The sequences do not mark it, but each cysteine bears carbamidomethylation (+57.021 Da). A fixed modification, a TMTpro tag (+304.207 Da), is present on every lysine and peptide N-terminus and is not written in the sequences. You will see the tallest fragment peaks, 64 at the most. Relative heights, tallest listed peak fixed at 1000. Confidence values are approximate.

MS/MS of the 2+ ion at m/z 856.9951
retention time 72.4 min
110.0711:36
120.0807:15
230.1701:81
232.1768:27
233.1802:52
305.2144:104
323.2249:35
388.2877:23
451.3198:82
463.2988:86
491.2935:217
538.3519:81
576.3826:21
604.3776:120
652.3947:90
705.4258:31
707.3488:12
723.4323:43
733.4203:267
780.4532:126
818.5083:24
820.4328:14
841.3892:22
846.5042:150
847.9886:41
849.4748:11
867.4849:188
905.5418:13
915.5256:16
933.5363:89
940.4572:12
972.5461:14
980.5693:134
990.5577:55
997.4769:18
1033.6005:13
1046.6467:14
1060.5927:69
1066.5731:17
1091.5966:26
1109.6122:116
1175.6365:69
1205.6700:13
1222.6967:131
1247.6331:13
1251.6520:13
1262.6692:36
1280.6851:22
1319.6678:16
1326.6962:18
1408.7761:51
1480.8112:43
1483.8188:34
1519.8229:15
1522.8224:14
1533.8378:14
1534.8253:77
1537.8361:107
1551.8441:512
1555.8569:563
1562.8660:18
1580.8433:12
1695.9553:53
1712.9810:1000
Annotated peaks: 451.3198 [y1], 538.3519 [y2], 652.3947 [y3], 723.4323 [y4], 780.4532 [y5], 867.4849 [y6], 980.5693 [y7], 1109.6122 [y8], 1222.6967 [y9], 491.2935 [b1], 604.3776 [b2], 733.4203 [b3], 846.5042 [b4], 933.5363 [b5], 990.5577 [b6], 1175.6365 [b8], 1262.6692 [b9], 849.4748 [y6-18], 1091.5966 [y8-18], 1205.6700 [y9-17], 915.5256 [b5-18], 972.5461 [b6-18], 463.2988 [a1], 576.3826 [a2], 705.4258 [a3], 818.5083 [a4], 905.5418 [a5], 847.9886 [parent-18(2+)], 1712.9810 [parent], 305.2144 [cleaved tag]
Best match: WLELSGANSK [0.99]
PTMs: only the fixed ones | Molecular formula: C65[13C]14H127N15[15N]4O22 | Theoretical neutral mass: 1711.9754 Da | Precursor error: +0.1 ppm | Intensity explained: 62% | Observed mass: 1711.976 Da

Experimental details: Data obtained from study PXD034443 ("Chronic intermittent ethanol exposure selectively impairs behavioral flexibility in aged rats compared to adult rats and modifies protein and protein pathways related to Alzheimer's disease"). The material is from Rattus norvegicus. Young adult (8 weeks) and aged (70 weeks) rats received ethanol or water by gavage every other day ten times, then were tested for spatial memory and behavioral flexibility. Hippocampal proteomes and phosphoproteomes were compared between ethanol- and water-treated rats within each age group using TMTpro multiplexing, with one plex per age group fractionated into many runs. The sample: material: hippocampus; time: aged (70 weeks old at start); tmt mix: ethanol gavage and water gavage rats; fraction: 14. The peptides result from digestion with trypsin. Instrument = Q Exactive HF.